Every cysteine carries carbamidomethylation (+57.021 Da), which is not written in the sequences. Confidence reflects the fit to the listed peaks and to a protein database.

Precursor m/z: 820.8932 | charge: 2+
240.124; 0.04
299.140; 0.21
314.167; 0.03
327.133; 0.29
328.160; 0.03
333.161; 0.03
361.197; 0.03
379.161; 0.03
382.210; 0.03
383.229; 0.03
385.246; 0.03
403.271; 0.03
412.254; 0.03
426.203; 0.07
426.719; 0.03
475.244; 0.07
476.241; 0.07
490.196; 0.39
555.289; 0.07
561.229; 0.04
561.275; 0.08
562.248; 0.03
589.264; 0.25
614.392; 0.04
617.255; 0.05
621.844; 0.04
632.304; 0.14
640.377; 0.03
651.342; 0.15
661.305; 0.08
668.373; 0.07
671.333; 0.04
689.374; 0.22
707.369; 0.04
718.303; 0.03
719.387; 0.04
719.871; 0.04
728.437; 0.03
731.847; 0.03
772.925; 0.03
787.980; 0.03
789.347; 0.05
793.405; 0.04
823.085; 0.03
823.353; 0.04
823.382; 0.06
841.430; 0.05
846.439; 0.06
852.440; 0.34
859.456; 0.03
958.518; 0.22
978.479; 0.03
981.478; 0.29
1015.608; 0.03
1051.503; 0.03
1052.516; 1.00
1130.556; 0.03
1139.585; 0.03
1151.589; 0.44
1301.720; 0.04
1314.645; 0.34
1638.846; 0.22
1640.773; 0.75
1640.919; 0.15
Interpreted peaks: y2 +WR = 361.20, y3 +N = 475.24, y4 +K[+86.0368] = 689.37, y5 +Y = 852.44, y5++ = 426.72, y6 +E = 981.48, y7 +A = 1052.52, y8 +V = 1151.59, y9 +Y = 1314.65, b2 +YY = 327.13, b3 +Y = 490.20, b4 +V = 589.26, b6 +AE = 789.35, a2 = 299.14, precursor = 1640.77, internal YYV = 426.20
Likeliest peptide: YYYVAEYK[+86.0368]NWR
ID confidence: fairly confident
Mods: hydroxyisobutyrylation on K8; Theoretical neutral mass: 1639.7671 Da; Share of listed intensity explained: 65%; Backbone bonds with an ion: 8 of 10; Protein: NADH dehydrogenase [ubiquinone] 1 alpha subcomplex assembly factor 2 (Ndufaf2, Q59J78); Position in protein: 32-42; Organism: Mus musculus

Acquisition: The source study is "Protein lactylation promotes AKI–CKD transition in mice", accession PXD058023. Species: Mus musculus. Sample conditions: material: kidney. Digest: trypsin. What were the spectra measured on? timsTOF Pro. Where isotope peaks gave a fragment's charge, it was converted to its singly charged m/z.